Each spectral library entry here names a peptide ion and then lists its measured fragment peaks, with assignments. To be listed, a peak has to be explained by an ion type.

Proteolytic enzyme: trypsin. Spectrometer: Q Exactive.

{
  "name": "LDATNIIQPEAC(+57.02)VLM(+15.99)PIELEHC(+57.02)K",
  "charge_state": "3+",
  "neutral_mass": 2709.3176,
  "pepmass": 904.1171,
  "peaks": [[216.098, 6.9, "internal TN"], [227.103, 8.1, "internal PE"], [228.135, 7.9, "internal NI"], [229.119, 16.5, "b2+"], [298.140, 9.9, "internal PEA"], [300.156, 6.2, "b3+"], [307.143, 9.7, "y2+"], [329.182, 5.2, "internal TNI"], [444.202, 14.5, "y3+"], [458.171, 5.8, "internal PEAC(+57.02)"], [515.247, 7.6, "b5+"], [611.307, 9.1, "b6-NH3+"], [628.332, 12.2, "b6+"], [670.326, 4.7, "internal PEAC(+57.02)VL"], [686.332, 13.0, "y5+"], [719.375, 4.7, "internal PIELEH"], [815.373, 7.5, "y6+"], [869.474, 9.2, "b8+"], [976.453, 12.5, "y16-H2O++"], [1025.509, 100.0, "y8+"], [1108.545, 27.1, "y9-CH4SO+"], [1172.541, 9.8, "y9+"], [1221.623, 17.2, "y10-CH4SO+"], [1285.624, 12.3, "y10+"]]
}
Estimated confidence: very strong, 99%

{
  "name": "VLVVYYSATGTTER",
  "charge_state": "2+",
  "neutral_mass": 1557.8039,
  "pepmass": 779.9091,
  "peaks": [[136.075, 22.1, "Y immonium"], [158.091, 2.2, "y1-NH3+"], [159.076, 3.7, "internal SA"], [171.149, 12.5, "internal VV-CO"], [175.118, 17.5, "y1+"], [185.164, 49.7, "a2+"], [199.143, 6.4, "internal VV"], [213.159, 100.0, "b2+"], [263.139, 5.8, "internal VY"], [299.136, 3.7, "internal YY-CO"], [304.160, 2.0, "y2+"], [312.228, 40.6, "b3+"], [327.130, 2.2, "internal YY"], [362.204, 3.7, "internal VVY"], [546.243, 2.1, "y5-NH3+"], [563.276, 6.7, "y5+"], [664.318, 9.2, "y6+"], [735.358, 5.8, "y7+"], [822.393, 35.8, "y8+"], [967.438, 2.9, "y9-H2O+"], [985.457, 48.5, "y9+"], [1148.515, 35.3, "y10+"], [1247.598, 14.5, "y11+"], [1346.653, 6.6, "y12+"]]
}
Estimated confidence: very strong, 99%

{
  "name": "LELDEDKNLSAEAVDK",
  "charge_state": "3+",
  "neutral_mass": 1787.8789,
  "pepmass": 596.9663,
  "peaks": [[102.055, 22.0, "E immonium"], [129.102, 60.0, "y1-H2O+"], [130.086, 23.1, "y1-NH3+"], [147.112, 26.1, "y1+"], [173.128, 5.1, "internal LS-CO"], [183.112, 9.6, "internal LS-H2O"], [200.139, 6.0, "internal NL-CO"], [201.086, 8.1, "internal AE"], [201.122, 6.9, "internal LS"], [215.139, 100.0, "a2+"], [228.133, 5.7, "internal NL"], [229.117, 10.7, "internal LD"], [243.133, 48.0, "b2+"], [244.128, 10.0, "y2-H2O+"], [245.075, 11.8, "internal DE"], [262.139, 45.3, "y2+"], [288.118, 8.9, "internal SAE"], [358.160, 4.8, "internal ELD"], [361.208, 11.6, "y3+"], [432.242, 16.0, "y4+"], [561.286, 11.2, "y5+"], [632.324, 11.4, "y6+"], [719.353, 26.7, "y7+"], [832.435, 11.5, "y8+"], [946.478, 15.9, "y9+"], [957.446, 4.3, "b8+"]]
}
Estimated confidence: very strong, 99%